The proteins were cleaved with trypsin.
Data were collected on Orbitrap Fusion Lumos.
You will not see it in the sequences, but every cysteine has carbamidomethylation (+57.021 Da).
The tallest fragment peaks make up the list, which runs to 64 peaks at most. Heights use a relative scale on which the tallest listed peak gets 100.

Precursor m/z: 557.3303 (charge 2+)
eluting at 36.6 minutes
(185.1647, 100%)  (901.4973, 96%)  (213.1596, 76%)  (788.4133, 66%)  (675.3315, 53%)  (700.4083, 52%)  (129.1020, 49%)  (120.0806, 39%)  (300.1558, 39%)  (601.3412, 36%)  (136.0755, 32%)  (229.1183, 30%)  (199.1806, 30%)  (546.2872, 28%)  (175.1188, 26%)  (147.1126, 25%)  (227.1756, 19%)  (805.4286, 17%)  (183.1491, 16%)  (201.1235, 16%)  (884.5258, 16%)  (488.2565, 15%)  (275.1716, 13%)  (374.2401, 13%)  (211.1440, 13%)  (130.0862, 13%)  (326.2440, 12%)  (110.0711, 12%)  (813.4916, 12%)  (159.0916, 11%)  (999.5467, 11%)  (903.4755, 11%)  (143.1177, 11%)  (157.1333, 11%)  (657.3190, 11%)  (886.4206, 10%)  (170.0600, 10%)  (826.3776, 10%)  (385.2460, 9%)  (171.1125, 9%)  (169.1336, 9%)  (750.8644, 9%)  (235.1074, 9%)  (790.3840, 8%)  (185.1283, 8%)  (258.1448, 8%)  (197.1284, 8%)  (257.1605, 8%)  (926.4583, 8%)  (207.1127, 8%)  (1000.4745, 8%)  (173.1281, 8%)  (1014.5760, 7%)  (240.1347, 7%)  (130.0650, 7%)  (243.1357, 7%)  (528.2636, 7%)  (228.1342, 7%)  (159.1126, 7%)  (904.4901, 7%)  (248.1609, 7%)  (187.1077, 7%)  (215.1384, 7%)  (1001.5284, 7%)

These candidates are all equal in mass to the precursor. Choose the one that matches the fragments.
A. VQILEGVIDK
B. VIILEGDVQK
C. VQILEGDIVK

B

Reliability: confident, 99%
Peak identities: 185.1647 [a2], 901.4973 [y8], 213.1596 [b2], 788.4133 [y7], 675.3315 [y6], 129.1020 [y1-H2O], 300.1558 [int LEG], 199.1806 [int II-CO], 546.2872 [y5], 147.1126 [y1], 227.1756 [int II], 275.1716 [y2], 374.2401 [y3], 130.0862 [y1-NH3], 326.2440 [b3], 657.3190 [y6-H2O], 258.1448 [y2-NH3], 257.1605 [y2-H2O], 1014.5760 [y9], 243.1357 [int LE], 228.1342 [int VQ], 215.1384 [int LE-CO]